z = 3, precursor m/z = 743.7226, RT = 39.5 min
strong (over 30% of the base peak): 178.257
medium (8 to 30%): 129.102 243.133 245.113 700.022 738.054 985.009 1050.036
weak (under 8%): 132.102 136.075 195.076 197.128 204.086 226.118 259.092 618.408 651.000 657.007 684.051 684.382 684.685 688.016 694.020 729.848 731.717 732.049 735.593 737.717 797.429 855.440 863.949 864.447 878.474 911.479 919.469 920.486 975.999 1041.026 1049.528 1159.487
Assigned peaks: y1 +I 132.10 | y14^2+ 878.47 | b14^2+ 863.95 | b15^2+ +I 920.49 | b16^2+ +E 985.01 | b17^2+ +E 1049.53 | y2-18 243.13 | b13-18^2+ 797.43 | b14-17^2+ 855.44 | b15-18^2+ 911.48 | b16-18^2+ 976.00 | b17-17^2+ 1041.03 | parent-18^3+ 737.72 | parent-17^3+ 738.05 | b14^2+ M+1 864.45 | b17^2+ M+1 1050.04
Best match: ETDKHFREKLQKADIEEI (0.90)
Calculated monoisotopic mass: 2228.1437 Da | Share of listed intensity explained: 33% | Backbone bonds with an ion: 5 of 17 | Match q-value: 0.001 | Taxon: Homo sapiens

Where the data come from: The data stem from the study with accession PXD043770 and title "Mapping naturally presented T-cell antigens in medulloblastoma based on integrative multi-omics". Derived from Homo sapiens. Protease digestion: not performed. The spectra come from Orbitrap Fusion Lumos, and fragmentation was by HCD.